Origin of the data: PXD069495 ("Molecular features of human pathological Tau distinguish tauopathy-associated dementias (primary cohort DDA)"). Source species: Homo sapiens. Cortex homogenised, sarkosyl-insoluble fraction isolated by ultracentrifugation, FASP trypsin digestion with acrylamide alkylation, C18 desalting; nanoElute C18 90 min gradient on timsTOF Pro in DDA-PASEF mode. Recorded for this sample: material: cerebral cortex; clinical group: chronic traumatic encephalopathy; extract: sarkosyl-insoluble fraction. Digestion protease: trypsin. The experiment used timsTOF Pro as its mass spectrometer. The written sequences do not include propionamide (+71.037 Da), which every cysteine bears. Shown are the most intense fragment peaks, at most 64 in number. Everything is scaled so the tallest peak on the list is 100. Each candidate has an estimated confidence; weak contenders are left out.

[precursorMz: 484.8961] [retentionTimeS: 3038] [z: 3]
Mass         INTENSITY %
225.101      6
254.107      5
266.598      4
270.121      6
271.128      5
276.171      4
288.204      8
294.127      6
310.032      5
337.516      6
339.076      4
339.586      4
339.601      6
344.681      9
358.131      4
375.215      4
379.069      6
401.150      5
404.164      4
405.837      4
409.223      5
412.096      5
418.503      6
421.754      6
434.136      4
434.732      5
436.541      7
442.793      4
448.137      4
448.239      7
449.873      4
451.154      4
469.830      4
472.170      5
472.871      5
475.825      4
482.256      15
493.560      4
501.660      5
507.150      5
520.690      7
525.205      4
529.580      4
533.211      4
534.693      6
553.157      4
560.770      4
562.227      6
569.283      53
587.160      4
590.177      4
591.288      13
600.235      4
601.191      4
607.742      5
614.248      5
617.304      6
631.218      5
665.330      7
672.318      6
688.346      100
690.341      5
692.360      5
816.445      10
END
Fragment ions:
  288.204 y2 +IR
  591.288 y4 +CE
  688.346 y5 +P
  344.681 y5²⁺
  816.445 y6 +K
  482.256 y7²⁺ +F
  569.283 y8²⁺ +C
  560.770 y8-NH3²⁺
  472.170 b3-H2O
  276.171 internal FK
  401.150 internal PCE
Potential peptides:
1) EWCFKPCEIR	very strong, 99%
Calculated monoisotopic mass: 1451.6690 Da; Bond coverage: 6 of 9; Protein: Guanine deaminase (GDA, Q9Y2T3); Taxon: Homo sapiens; Observed mass: 1451.666 Da